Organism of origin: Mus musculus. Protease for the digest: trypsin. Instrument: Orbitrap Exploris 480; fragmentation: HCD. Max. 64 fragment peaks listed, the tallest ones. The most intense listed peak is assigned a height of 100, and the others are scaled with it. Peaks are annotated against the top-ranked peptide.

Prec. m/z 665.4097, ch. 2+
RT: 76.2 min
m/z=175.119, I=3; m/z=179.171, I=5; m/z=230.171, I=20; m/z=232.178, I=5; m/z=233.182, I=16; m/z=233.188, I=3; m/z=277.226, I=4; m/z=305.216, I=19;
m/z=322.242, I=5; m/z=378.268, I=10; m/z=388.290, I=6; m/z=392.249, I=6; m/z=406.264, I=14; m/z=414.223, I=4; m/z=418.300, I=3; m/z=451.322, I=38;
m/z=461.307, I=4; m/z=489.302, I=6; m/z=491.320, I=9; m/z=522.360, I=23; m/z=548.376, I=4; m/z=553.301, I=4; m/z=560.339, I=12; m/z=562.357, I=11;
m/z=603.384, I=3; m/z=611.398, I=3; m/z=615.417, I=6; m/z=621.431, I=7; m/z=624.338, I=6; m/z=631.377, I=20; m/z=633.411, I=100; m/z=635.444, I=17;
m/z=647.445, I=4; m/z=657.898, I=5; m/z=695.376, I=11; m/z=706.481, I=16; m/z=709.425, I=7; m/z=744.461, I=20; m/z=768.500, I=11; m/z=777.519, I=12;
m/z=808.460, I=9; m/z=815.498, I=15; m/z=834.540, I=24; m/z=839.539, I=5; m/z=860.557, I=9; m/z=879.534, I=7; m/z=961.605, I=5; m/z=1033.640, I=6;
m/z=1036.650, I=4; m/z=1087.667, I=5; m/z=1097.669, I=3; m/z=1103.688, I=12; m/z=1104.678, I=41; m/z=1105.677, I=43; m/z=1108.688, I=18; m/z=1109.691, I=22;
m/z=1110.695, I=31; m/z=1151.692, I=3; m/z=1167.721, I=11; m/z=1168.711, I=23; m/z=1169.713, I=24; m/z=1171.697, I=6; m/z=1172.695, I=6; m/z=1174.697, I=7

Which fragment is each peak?
mz,ion
451.322,y1+ +K(+304.21)
522.360,y2+ +A
635.444,y3+ +L
706.481,y4+ +A
777.519,y5+ +A
406.264,b1+ +(+304.21)-T
553.301,b2+ +M(+15.99)
624.338,b3+ +A
695.376,b4+ +A
808.460,b5+ +L
860.557,y6-CH4SO+
489.302,b2-CH4SO+
560.339,b3-CH4SO+
631.377,b4-CH4SO+
744.461,b5-CH4SO+
815.498,b6-CH4SO+
378.268,a1+
633.411,p-CH4SO++
305.216,whole tag

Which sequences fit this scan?
(+304.21)-TM(+15.99)AALAK(+304.21)
Estimated confidence: 0.99
Lower-ranked matches: -

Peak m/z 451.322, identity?
The peak at m/z 451.322 is assigned to y1+, which represents the last residue (K), charge 1+.

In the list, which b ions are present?
b1, b2, b3, b4 and b5.

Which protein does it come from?
cAMP-dependent protein kinase type I-alpha regulatory subunit (Prkar1a, Q9DBC7), residues 124 to 130.

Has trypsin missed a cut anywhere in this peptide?
Zero missed sites.